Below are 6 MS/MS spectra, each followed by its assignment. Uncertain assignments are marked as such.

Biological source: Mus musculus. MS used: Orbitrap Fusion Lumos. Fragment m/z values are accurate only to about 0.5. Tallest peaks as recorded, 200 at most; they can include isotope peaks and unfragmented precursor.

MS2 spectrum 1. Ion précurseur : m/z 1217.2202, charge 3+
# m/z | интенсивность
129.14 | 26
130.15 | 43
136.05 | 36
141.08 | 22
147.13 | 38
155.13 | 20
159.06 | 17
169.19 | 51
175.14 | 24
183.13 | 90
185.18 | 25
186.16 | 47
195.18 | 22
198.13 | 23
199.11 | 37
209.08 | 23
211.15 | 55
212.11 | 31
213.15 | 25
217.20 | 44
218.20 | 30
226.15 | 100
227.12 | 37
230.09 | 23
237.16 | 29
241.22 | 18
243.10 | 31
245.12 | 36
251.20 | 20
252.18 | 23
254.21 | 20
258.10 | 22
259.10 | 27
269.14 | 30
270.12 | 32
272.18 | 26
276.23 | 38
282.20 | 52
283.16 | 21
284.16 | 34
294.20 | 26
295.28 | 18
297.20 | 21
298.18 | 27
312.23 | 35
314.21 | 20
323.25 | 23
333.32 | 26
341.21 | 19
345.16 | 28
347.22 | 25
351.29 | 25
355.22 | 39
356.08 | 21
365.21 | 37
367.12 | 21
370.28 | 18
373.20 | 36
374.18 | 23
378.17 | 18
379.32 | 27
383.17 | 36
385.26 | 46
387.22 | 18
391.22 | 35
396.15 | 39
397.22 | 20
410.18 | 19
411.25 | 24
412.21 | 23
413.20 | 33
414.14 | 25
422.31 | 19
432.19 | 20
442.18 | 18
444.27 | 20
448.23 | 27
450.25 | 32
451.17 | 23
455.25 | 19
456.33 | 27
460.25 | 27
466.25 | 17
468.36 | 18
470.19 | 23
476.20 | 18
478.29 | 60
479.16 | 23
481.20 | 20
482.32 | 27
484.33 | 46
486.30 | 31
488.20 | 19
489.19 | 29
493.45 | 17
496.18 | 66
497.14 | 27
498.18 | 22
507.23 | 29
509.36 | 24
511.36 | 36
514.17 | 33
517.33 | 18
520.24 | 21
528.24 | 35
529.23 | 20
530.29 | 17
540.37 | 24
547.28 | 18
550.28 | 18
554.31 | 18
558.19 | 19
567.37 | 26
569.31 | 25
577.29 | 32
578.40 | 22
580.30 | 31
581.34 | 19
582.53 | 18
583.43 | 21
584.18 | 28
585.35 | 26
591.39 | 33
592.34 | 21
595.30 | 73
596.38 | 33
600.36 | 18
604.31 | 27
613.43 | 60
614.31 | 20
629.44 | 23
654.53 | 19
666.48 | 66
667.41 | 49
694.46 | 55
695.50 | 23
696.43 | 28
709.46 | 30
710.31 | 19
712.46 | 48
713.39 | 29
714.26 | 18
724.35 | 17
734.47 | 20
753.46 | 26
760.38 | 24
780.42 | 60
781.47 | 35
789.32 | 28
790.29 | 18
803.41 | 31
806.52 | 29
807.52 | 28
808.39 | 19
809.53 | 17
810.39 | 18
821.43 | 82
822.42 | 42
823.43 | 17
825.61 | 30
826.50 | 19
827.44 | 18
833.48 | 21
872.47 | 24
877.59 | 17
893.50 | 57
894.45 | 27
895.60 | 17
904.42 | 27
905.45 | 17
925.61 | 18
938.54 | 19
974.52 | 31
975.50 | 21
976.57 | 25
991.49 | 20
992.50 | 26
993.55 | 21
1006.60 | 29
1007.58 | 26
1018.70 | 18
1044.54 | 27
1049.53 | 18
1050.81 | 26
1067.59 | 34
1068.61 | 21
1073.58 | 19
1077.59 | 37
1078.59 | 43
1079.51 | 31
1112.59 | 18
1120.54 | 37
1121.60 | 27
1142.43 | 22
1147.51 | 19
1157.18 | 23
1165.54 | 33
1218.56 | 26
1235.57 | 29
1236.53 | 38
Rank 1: no confident match
Precursor neutral mass: 3648.639 Da

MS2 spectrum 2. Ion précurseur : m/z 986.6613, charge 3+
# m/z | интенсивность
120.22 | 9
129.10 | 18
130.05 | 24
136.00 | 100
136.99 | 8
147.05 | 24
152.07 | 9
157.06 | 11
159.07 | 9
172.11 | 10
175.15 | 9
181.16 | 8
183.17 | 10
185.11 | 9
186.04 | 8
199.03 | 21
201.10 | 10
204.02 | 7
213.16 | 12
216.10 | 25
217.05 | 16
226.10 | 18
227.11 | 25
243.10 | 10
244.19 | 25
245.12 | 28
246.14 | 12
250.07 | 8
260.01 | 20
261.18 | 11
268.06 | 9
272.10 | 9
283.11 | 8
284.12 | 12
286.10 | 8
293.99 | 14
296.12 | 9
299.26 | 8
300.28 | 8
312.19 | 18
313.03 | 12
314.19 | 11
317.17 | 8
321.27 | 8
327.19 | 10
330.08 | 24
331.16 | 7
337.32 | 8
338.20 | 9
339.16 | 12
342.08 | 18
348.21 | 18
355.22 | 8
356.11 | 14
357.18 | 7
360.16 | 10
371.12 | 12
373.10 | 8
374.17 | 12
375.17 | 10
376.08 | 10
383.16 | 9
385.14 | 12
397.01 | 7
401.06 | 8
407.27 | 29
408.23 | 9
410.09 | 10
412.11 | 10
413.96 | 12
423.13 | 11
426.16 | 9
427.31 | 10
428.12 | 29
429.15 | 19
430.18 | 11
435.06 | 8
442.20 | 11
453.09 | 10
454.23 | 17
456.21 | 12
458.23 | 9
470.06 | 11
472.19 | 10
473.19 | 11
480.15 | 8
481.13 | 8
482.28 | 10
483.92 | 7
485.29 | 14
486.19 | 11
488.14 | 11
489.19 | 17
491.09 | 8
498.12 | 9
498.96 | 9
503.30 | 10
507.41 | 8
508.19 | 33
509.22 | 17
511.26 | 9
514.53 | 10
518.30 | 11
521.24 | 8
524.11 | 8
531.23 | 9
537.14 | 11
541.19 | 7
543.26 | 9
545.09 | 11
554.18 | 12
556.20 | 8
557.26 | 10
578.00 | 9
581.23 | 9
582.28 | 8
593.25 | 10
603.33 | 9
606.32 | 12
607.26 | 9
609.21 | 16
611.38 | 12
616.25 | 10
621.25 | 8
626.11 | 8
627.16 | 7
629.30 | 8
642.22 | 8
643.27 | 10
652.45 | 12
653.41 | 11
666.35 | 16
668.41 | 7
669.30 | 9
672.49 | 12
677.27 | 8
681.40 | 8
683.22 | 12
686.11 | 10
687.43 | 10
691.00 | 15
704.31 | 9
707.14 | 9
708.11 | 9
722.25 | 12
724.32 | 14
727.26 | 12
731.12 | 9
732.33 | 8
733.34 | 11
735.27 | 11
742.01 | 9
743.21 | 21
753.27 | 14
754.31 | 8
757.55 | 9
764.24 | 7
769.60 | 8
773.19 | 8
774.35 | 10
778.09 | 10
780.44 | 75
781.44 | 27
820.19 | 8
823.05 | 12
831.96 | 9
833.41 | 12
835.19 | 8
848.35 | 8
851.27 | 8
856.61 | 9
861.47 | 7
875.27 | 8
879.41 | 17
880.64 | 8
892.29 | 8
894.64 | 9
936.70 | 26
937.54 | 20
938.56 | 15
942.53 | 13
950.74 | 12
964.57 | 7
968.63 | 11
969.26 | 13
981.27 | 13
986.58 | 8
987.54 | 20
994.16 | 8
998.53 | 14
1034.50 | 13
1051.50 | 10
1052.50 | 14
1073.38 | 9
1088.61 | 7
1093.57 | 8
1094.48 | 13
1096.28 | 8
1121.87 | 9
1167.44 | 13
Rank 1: NEEDS[+79.9663]EGS[+79.9663]S[+79.9663]DEDEDEDGVGNTTFLK
Confidence: very high
Backbone bonds with an ion: 10 of 24 | Protein's organism: Mus musculus | Precursor neutral mass: 2956.962 Da
Ions assigned: 780.44 y7 | 508.19 y4 | 407.27 y3 | 781.44 y7 isotope | 244.19 b2 | 147.05 y1 | 879.41 y8 | 488.14 b4 | 1051.50 y10 | 408.23 y3 isotope | 120.22 imm(F) | 835.19 y15^2 | 373.10 b3 | 861.47 y8-H2O

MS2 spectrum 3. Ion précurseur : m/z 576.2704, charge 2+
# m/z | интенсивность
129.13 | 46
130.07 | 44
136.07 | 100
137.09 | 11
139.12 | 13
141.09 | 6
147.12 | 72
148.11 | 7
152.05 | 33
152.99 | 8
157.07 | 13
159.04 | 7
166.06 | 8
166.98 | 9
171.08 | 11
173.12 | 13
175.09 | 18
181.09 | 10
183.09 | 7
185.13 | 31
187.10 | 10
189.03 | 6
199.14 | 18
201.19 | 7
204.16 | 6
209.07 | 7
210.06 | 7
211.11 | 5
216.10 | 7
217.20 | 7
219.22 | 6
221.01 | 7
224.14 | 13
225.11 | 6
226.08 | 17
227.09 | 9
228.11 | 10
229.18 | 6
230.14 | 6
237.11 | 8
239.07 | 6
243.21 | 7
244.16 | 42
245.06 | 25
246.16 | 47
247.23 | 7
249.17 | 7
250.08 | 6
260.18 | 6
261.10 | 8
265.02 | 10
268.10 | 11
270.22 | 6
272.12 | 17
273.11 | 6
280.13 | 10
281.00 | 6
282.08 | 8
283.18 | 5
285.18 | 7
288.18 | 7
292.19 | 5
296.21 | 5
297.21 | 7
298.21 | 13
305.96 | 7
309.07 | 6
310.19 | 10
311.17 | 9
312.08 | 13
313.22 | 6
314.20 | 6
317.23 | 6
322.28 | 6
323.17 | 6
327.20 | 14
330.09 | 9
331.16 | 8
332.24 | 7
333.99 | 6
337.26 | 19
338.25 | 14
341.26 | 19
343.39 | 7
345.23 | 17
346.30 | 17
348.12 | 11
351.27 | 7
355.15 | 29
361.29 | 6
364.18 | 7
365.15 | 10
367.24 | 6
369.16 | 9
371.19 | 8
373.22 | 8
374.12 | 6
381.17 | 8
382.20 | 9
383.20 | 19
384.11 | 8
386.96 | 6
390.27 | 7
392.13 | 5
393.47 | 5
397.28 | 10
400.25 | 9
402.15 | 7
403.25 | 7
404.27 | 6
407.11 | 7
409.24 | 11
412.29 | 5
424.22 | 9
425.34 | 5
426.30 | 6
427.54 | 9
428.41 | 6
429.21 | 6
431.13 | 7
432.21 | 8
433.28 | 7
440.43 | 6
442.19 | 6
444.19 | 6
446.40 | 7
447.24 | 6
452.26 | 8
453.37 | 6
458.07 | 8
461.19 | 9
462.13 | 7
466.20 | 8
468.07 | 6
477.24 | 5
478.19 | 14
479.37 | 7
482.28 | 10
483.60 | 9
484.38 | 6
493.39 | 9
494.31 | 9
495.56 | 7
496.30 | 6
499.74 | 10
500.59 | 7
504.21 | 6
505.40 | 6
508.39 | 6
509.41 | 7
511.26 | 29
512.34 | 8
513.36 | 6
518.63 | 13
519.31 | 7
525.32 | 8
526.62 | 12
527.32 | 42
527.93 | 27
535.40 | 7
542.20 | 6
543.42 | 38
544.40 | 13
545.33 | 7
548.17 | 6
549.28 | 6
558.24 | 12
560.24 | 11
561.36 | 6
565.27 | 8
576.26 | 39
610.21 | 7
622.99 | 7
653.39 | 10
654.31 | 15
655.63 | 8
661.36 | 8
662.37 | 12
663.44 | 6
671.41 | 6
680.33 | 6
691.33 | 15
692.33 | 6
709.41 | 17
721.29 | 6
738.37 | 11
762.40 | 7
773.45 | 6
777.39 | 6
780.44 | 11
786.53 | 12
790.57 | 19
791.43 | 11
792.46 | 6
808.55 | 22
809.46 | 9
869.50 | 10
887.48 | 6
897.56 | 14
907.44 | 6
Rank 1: S[+79.9663]PTDQPTVVK
Confidence: moderate
Other candidates: SPT[+79.9663]DQPTVVK (very low)
Positional isomers that this scan does not fully resolve.
Protein's organism: Mus musculus | Precursor neutral mass: 1150.526 Da
Ions assigned under the best match: 147.12 y1 | 246.16 y2 | 129.13 y1-H2O | 527.32 precursor-H3PO4^2 | 543.42 y5 | 511.26 b5-H3PO4 | 383.20 b4-H3PO4 | 709.41 b7-H3PO4 | 345.23 y3 | 327.20 y3-H2O or y6-H2O^2 | 544.40 y5 isotope | 786.53 y7 | 268.10 b3-H3PO4 | 348.12 b3-H2O | 265.02 b2 | 166.98 b2-H3PO4 | 512.34 b5-H3PO4 isotope | 237.11 a2 | 446.40 y4 | 671.41 y6 | 887.48 y8 | 907.44 b9-H3PO4

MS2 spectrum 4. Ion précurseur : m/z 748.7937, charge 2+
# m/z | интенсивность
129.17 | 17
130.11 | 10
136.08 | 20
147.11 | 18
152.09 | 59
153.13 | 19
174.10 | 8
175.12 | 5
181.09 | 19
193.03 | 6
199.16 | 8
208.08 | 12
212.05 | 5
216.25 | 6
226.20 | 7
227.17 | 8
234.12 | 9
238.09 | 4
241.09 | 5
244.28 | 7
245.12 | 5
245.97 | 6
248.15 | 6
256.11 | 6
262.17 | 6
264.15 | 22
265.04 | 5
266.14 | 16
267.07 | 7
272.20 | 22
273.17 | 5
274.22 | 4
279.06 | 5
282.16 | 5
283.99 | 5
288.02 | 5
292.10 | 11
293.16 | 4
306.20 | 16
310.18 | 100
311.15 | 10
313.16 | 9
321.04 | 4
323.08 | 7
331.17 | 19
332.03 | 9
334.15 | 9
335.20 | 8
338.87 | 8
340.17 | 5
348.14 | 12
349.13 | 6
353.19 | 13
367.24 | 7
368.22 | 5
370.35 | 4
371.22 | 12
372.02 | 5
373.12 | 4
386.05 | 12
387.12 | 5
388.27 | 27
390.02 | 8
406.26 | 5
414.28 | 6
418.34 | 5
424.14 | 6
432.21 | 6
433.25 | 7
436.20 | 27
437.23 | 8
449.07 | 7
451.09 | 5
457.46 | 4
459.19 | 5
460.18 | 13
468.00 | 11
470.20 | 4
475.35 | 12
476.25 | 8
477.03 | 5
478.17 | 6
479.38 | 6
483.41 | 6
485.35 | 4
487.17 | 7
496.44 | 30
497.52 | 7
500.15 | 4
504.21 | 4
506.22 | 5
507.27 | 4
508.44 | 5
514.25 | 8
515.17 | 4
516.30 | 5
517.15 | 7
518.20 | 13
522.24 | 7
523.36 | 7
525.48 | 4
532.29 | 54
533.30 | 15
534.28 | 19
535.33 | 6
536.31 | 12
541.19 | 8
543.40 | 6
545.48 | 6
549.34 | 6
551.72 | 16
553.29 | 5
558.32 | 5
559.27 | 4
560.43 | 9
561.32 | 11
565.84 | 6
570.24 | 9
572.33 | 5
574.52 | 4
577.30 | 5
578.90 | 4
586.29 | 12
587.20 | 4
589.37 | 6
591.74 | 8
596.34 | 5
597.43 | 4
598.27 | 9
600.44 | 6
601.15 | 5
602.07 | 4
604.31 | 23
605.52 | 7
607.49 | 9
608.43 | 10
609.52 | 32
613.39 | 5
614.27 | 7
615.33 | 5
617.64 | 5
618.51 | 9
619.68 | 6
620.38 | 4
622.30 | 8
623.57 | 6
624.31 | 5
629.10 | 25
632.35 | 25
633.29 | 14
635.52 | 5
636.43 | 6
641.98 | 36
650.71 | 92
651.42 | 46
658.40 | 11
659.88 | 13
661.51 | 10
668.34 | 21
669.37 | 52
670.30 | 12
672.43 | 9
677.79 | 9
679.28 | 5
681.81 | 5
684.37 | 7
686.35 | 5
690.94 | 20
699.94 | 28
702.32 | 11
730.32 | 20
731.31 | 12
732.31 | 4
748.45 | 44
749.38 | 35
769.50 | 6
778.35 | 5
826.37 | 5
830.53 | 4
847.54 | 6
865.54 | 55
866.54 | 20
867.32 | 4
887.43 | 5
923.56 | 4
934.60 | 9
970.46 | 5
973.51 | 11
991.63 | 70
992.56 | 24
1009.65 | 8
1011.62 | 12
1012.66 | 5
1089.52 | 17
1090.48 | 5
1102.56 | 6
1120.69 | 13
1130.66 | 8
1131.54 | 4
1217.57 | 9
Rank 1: T[+79.9663]PEGS[+79.9663]PVHGSGPSK
Confidence: very high
Backbone bonds with an ion: 11 of 13 | Protein's organism: Mus musculus | Precursor neutral mass: 1495.573 Da
Ions assigned: 310.18 b3-H3PO4 | 991.63 y11-H3PO4 | 865.54 y9 | 532.29 y6 | 669.37 y7 | 609.52 y13-H3PO4^2 | 699.94 precursor-H3PO4^2 | 388.27 y4 | 992.56 y11-H3PO4 isotope | 866.54 y9 isotope | 730.32 b7-H3PO4 | 181.09 b2-H3PO4 | 534.28 b5-H3PO4 | 331.17 y3 | 147.11 y1 | 129.17 y1-H2O | 1089.52 y11 | 533.30 y6 isotope | 475.35 y5 | 731.31 b7-H3PO4 isotope | 670.30 y7 isotope | 371.22 y4-NH3 | 658.40 y13^2 | 234.12 y2 | 934.60 y10-H3PO4 | 1217.57 y13-H3PO4 | 367.24 b4-H3PO4 | 535.33 b5-H3PO4 isotope | 1090.48 y11 isotope | 279.06 b2

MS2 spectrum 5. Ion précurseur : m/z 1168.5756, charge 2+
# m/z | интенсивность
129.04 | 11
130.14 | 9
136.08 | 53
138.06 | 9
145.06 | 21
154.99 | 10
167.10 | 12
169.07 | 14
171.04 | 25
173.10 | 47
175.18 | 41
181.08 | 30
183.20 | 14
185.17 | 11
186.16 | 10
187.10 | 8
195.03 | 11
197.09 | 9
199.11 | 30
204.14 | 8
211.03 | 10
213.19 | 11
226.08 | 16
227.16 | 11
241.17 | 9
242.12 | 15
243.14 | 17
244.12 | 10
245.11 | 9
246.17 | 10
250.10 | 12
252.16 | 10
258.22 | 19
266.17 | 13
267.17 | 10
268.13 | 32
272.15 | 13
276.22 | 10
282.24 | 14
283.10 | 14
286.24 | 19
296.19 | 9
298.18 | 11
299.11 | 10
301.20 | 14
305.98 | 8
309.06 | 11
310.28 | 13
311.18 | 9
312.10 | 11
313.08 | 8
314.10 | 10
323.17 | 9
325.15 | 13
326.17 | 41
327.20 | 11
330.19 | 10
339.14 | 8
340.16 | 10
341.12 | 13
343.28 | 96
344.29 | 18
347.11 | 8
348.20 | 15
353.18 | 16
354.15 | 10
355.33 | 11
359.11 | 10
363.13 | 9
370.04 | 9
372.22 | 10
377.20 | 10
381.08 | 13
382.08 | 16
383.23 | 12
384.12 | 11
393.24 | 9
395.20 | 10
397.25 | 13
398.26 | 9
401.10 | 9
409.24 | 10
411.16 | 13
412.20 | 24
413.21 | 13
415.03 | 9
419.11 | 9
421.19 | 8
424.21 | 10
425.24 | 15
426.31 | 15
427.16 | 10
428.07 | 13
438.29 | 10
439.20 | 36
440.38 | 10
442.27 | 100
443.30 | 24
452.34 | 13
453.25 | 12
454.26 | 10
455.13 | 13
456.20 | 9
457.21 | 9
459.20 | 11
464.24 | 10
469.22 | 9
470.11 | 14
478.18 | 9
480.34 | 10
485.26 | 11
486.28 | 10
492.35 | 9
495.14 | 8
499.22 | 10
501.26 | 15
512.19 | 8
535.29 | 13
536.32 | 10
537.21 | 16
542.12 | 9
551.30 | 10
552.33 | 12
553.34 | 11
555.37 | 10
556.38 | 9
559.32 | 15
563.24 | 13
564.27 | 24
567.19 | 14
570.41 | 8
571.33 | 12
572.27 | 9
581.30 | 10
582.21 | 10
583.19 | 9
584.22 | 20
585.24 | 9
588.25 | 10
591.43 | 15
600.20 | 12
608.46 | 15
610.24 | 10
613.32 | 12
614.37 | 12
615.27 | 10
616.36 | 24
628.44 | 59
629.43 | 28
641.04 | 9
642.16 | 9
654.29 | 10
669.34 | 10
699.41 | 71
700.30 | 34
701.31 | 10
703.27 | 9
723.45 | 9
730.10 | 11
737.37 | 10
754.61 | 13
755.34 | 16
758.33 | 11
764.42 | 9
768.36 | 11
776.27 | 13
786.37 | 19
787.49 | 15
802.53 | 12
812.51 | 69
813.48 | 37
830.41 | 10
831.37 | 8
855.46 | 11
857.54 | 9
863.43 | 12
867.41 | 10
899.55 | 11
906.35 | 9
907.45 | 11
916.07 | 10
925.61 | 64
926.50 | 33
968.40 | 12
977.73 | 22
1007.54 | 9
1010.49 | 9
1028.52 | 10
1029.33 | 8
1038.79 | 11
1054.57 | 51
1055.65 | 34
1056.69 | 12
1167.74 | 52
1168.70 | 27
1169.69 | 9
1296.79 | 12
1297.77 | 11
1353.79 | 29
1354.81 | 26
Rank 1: TALPTSGSST[+79.9663]GELELLAGEVPAR
Confidence: very low
Other candidates: TALPTSGSS[+79.9663]TGELELLAGEVPAR (very low); TALPTSGS[+79.9663]STGELELLAGEVPAR (very low); TALPT[+79.9663]SGSSTGELELLAGEVPAR (very low)
Positional isomers that this scan does not fully resolve.
Protein's organism: Mus musculus | Precursor neutral mass: 2335.137 Da
Ions assigned under the best match: 442.27 y4 | 343.28 y3 | 699.41 y7 | 812.51 y8 | 925.61 y9 | 628.44 y6 | 1054.57 y10 | 173.10 b2 | 175.18 y1 | 813.48 y8 isotope | 1055.65 y10 isotope | 700.30 y7 isotope | 926.50 y9 isotope | 268.13 b3-H2O | 1353.79 y13 | 629.43 y6 isotope | 1354.81 y13 isotope | 443.30 y4 isotope | 145.06 a2 | 286.24 b3 | 258.22 a3 | 383.23 b4 | 802.53 b9 | 1296.79 y12 | 571.33 y5 or b6 | 1297.77 y12 isotope | 355.33 a4 | 246.17 y2

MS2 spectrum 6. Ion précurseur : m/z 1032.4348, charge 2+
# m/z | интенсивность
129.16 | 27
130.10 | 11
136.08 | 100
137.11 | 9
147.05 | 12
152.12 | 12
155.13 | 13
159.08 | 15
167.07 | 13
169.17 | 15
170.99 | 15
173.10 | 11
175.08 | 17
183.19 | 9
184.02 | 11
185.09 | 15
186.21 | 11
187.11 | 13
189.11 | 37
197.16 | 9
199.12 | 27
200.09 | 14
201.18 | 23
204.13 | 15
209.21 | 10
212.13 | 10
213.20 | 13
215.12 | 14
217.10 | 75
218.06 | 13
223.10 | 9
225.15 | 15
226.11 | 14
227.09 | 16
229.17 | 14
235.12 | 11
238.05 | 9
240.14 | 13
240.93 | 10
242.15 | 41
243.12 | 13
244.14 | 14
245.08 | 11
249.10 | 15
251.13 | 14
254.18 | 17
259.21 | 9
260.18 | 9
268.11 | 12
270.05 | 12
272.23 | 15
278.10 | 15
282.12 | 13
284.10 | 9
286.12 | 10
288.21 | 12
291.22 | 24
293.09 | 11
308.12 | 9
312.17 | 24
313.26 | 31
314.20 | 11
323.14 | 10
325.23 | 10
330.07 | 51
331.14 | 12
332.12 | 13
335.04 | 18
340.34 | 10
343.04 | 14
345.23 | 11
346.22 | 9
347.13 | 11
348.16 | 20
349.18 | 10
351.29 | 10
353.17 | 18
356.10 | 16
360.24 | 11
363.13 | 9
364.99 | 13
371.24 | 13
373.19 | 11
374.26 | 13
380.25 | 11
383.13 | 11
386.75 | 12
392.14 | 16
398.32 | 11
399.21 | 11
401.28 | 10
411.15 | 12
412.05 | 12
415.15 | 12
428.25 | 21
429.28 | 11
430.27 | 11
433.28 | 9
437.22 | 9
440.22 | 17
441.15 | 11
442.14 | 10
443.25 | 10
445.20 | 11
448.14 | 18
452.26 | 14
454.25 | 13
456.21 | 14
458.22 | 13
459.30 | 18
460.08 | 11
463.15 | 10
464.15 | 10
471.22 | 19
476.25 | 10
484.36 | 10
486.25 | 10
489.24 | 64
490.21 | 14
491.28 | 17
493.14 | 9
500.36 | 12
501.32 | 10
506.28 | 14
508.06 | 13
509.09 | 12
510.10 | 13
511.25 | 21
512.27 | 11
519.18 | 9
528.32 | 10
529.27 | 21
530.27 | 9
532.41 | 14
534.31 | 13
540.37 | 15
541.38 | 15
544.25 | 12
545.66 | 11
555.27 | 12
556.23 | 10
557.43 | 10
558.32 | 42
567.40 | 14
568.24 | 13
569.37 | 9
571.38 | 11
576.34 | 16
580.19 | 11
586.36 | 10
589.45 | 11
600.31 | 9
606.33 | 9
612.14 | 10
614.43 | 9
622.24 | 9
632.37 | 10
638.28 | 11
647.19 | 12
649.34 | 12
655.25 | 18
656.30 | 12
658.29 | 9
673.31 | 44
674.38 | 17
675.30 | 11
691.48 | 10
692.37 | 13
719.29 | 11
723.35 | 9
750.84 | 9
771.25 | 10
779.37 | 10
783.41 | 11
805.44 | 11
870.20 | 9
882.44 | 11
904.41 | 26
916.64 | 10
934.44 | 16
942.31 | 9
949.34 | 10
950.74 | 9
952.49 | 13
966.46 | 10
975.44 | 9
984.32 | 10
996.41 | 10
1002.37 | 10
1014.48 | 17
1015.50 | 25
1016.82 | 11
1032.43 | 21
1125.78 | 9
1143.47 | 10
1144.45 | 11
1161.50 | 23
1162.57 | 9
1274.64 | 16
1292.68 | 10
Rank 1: SELQAYIEQCQDS[+79.9663]PTSGK
Confidence: very high
Backbone bonds with an ion: 15 of 17 | Protein's organism: Mus musculus | Precursor neutral mass: 2062.855 Da
Ions assigned: 136.08 imm(Y) | 217.10 b2 | 489.24 y5 | 330.07 b3 | 673.31 y7-H3PO4 | 558.32 y6-H3PO4 | 189.11 a2 | 199.12 b2-H2O | 904.41 y9-H3PO4 | 312.17 b3-H2O | 291.22 y3 | 1161.50 y11-H3PO4 | 511.25 b5-H2O | 529.27 b5 | 440.22 b4-H2O | 934.44 b8 | 392.14 y4 | 204.13 y2 | 490.21 y5 isotope | 458.22 b4 | 692.37 b6 | 147.05 y1 | 656.30 y6 | 805.44 b7 | 771.25 y7 | 1002.37 y9 | 1162.57 y11-H3PO4 isotope | 530.27 b5 isotope